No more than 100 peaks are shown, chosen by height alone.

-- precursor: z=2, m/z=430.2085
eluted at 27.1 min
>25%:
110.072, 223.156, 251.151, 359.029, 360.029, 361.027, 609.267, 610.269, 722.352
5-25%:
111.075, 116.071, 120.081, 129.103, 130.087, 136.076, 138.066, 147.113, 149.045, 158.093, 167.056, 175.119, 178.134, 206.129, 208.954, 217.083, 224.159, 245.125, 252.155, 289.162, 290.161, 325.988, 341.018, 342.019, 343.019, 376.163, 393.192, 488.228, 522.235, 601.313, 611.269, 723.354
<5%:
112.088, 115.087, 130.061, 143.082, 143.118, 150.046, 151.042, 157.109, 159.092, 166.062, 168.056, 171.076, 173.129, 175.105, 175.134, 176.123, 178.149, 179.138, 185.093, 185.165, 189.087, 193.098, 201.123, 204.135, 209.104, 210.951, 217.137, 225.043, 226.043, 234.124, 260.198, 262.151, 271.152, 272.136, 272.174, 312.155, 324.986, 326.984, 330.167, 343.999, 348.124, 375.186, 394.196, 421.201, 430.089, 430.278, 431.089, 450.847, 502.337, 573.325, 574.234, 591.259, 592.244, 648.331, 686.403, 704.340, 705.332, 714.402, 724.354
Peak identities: 175.12 y1 +R, 262.15 y2 +S, 393.19 y3 +M, 522.24 y4 +E, 609.27 y5 +S, 722.35 y6 +L, 251.15 b2 +HL, 157.11 y1-H2O, 158.09 y1-NH3, 245.13 y2-NH3, 375.19 y3-H2O, 376.16 y3-NH3, 591.26 y5-H2O, 592.24 y5-NH3, 704.34 y6-H2O, 705.33 y6-NH3, 223.16 a2, 421.20 prec-H2O^2+, 173.13 internal LS-CO, 189.09 internal SE-CO, 201.12 internal LS, 217.08 internal SE, 312.16 internal LSE-H2O, 330.17 internal LSE, 348.12 internal SEM, 110.07 immonium H, 112.09 immonium R-NH3, 111.08 immonium H iso1, 176.12 y1 iso1, 224.16 a2 iso1, 252.16 b2 iso1, 394.20 y3 iso1, 610.27 y5 iso1, 611.27 y5 iso2, 723.35 y6 iso1, 724.35 y6 iso2
Assignment: HLSEMSR
Conf.: confident
Mass error: +0.8 ppm; Share of listed intensity explained: 56%; Cleavages seen: 6 of 6

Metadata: Species of origin: Homo sapiens. Fragmentation: HCD.